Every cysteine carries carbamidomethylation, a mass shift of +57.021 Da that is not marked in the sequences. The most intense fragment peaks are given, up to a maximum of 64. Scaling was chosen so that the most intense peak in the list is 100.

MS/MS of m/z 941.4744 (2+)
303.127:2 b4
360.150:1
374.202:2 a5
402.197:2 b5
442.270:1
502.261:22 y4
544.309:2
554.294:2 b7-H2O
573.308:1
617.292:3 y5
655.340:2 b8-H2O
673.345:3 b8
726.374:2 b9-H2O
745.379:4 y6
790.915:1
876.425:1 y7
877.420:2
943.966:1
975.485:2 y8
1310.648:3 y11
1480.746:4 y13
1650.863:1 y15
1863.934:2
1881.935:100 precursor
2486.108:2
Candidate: GSSAVGLTAYVMKDPETR - confident
Chemical formula: C80H132N22O28S | Backbone bonds with an ion: 10 of 17 | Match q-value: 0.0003 | Observed mass: 1880.934 Da

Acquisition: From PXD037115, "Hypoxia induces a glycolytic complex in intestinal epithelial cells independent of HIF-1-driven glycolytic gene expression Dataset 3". The sample under study is from Homo sapiens. The study asks how hypoxia promotes glycolysis beyond HIF-1-driven transcription of glycolytic enzymes. Rate-limiting glycolytic enzymes were immunoprecipitated from Caco-2 intestinal epithelial cells kept in normoxia or hypoxia (1% O2), and their interactomes were analysed by mass spectrometry. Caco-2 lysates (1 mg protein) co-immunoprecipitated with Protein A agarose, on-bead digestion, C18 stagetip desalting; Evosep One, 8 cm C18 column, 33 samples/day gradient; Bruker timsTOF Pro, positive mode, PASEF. Sample details: strain: Caco-2; material: cells. Digested with trypsin. These are deconvoluted peaks, so an ion of higher charge, the precursor included, can appear at its 1+ m/z.